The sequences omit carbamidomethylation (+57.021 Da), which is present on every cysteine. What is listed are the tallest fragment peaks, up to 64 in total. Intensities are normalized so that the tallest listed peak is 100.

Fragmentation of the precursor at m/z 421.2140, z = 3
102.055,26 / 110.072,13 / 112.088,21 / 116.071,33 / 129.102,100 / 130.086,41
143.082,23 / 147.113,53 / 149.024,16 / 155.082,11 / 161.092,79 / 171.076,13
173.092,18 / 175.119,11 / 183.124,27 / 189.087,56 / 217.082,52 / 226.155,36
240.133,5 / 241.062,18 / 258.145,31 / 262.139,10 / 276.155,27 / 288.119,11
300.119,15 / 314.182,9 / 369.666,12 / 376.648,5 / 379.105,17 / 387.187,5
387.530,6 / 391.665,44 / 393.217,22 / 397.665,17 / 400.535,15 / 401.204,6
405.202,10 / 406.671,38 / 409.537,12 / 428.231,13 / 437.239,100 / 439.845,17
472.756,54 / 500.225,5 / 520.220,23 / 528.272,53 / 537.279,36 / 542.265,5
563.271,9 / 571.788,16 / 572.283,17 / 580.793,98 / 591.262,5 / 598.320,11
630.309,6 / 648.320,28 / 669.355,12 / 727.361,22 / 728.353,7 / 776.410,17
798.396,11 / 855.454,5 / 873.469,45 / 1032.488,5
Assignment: TSEAPKKDEEK
Assignment confidence: very high
Chemical formula: C52H88N14O22; Monoisotopic mass: 1260.6198 Da; Share of listed intensity explained: 70%; Bond coverage: 10 of 10; Protein match: SWI/SNF complex subunit SMARCC2 (SMARCC2, Q8TAQ2); Protein positions: 790-800; Protein's organism: Homo sapiens; Neutral mass: 1260.620 Da
Interpreted peaks: 147.113: y1, 276.155: y2, 405.202: y3, 520.220: y4, 648.320: y5, 776.410: y6, 873.469: y7, 437.239: y7(2+), 472.756: y8(2+), 537.279: y9(2+), 580.793: y10(2+), 387.530: y10(3+), 189.087: b2, 129.102: y1-H2O, 130.086: y1-NH3, 258.145: y2-H2O, 387.187: y3-H2O, 630.309: y5-H2O, 855.454: y7-H2O, 428.231: y7-H2O(2+), 528.272: y9-H2O(2+), 571.788: y10-H2O(2+), 572.283: y10-NH3(2+), 171.076: b2-H2O, 300.119: b3-H2O, 161.092: a2, 217.082: internal SE, 226.155: internal PK, 288.119: internal SEA, 598.320: internal PKKDE, 727.361: internal PKKDEE, 102.055: Imm-E

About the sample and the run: The sample under study is from Homo sapiens. Conditions of this sample: material: cell line; strain: OVCA433. Digest: trypsin. Acquired with HCD fragmentation.